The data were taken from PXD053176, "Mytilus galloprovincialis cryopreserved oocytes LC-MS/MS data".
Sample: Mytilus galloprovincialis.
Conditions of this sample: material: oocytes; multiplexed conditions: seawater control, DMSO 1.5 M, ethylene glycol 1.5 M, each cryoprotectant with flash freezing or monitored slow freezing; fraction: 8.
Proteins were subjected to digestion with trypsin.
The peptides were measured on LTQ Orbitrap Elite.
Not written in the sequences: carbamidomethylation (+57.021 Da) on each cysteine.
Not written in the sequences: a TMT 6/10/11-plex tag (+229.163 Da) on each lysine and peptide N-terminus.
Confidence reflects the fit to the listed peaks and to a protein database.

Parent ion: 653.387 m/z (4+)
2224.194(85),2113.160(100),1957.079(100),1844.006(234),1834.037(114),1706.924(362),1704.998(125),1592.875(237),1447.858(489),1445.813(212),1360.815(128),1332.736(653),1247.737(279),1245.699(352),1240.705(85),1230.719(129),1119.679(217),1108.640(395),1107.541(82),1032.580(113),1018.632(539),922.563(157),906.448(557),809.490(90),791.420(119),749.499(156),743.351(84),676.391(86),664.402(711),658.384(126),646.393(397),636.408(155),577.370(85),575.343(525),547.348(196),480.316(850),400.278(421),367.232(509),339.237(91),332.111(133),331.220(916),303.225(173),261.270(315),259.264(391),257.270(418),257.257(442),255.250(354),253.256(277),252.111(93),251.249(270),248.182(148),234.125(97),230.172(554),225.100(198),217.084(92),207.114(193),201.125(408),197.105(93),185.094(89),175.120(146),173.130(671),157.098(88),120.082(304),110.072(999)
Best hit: HLPSIEGSLSLQTPFEKLR, probability 0.99
Monoisotopic mass: 2609.4947 Da | Backbone bonds with an ion: 12 of 18 | Measured neutral mass: 2609.519 Da | Residues the ladder does not order: G7-L9, P14-L18
Annotated peaks:
2224.194(85) = unassigned,2113.160(100) = unassigned,1957.079(100) = unassigned,1844.006(234) = unassigned,1834.037(114) = y14,1706.924(362) = unassigned,1704.998(125) = y13,1592.875(237) = unassigned,1447.858(489) = y10,1445.813(212) = unassigned,1360.815(128) = y9,1332.736(653) = unassigned,1247.737(279) = y8,1245.699(352) = unassigned,1240.705(85) = unassigned,1230.719(129) = y8-NH3,1119.679(217) = y7,1108.640(395) = unassigned,1107.541(82) = unassigned,1032.580(113) = b8-H2O,1018.632(539) = y6,922.563(157) = unassigned,906.448(557) = unassigned,809.490(90) = unassigned,791.420(119) = unassigned,749.499(156) = unassigned,743.351(84) = unassigned,676.391(86) = unassigned,664.402(711) = b4,658.384(126) = unassigned,646.393(397) = b4-H2O,636.408(155) = a4,577.370(85) = b3,575.343(525) = unassigned,547.348(196) = unassigned,480.316(850) = b2,400.278(421) = unassigned,367.232(509) = b1,339.237(91) = a1,332.111(133) = unassigned,331.220(916) = unassigned,303.225(173) = unassigned,261.270(315) = unassigned,259.264(391) = unassigned,257.270(418) = unassigned,257.257(442) = unassigned,255.250(354) = unassigned,253.256(277) = unassigned,252.111(93) = unassigned,251.249(270) = unassigned,248.182(148) = unassigned,234.125(97) = unassigned,230.172(554) = intact tag,225.100(198) = unassigned,217.084(92) = unassigned,207.114(193) = unassigned,201.125(408) = unassigned,197.105(93) = unassigned,185.094(89) = unassigned,175.120(146) = y1,173.130(671) = unassigned,157.098(88) = unassigned,120.082(304) = Imm-F,110.072(999) = Imm-H
Probably co-isolated: TPFTDDITVSFSHQGVLHNFISHGEIGYKGR [z=6] - b3 575.343, b4 676.391, b5 791.420, y5 809.490, b6 906.448, y8 1108.640, y9 1245.699, y10 1332.736, y11 1445.813, y12 1592.875, y13 1706.924, y15 1957.079, y17 2113.160